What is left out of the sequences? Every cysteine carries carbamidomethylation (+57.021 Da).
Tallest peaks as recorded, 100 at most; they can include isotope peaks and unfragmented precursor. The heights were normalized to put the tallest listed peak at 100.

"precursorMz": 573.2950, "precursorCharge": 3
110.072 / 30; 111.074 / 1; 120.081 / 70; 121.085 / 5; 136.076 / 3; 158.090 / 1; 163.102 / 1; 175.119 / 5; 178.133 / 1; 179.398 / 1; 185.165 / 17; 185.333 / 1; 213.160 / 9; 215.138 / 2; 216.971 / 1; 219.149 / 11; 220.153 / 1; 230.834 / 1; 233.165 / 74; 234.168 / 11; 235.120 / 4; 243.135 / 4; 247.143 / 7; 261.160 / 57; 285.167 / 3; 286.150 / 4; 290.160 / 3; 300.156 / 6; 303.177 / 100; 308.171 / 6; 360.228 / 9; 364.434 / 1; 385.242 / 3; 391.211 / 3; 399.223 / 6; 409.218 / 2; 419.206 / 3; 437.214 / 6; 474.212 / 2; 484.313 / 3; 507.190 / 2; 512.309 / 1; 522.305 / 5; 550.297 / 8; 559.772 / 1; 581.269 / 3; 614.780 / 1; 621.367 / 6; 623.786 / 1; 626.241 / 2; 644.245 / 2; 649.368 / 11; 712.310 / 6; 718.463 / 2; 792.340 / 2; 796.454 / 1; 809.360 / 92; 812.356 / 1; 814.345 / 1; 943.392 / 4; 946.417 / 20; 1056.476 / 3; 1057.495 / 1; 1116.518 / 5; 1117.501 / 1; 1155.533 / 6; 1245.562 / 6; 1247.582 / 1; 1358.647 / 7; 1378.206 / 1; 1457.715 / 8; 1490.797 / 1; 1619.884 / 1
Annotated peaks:
175.119 → y1+
303.177 → y2+
581.269 → y4+
712.310 → y5+
809.360 → y6+
946.417 → y7+
1116.518 → y9+
1245.562 → y10+
1358.647 → y11+
1457.715 → y12+
261.160 → b2+
360.228 → b3+
158.090 → y1-NH3+
285.167 → y2-H2O+
286.150 → y2-NH3+
792.340 → y6-NH3+
614.780 → y10-NH3++
233.165 → a2+
185.165 → int(VI-CO)
213.160 → int(VI)
215.138 → int(IE-CO)
219.149 → int(FV-CO)
235.120 → int(HP)
243.135 → int(IE)
247.143 → int(FV)
300.156 → int(IEG)
308.171 → int(GLH)
399.223 → int(VIEG)
437.214 → int(EGLH)
507.190 → int(PMYD)
110.072 → immonium H
120.081 → immonium F
136.076 → immonium Y
111.074 → immonium H isotope
121.085 → immonium F isotope
220.153 → int(FV-CO) isotope
234.168 → a2+ isotope
ID: IFVIEGLHPMYDQR - 0.99
Molecular formula: C79H120N20O21S
Bonds covered: 10 of 13
From protein: Phosphoribulokinase (LOC100837995, I1ICV8)
Residues: 174-187
Taxon: Brachypodium distachyon

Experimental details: The sample was obtained from Brachypodium distachyon. The sample: material: leaf; health: healthy; extract: co-immunoprecipitation eluate, in-gel trypsin digest. The protease here was trypsin. Spectrometer: Q Exactive HF. Peaks come from MaxQuant's processed lists, in which most multiply charged fragments are given as 1+.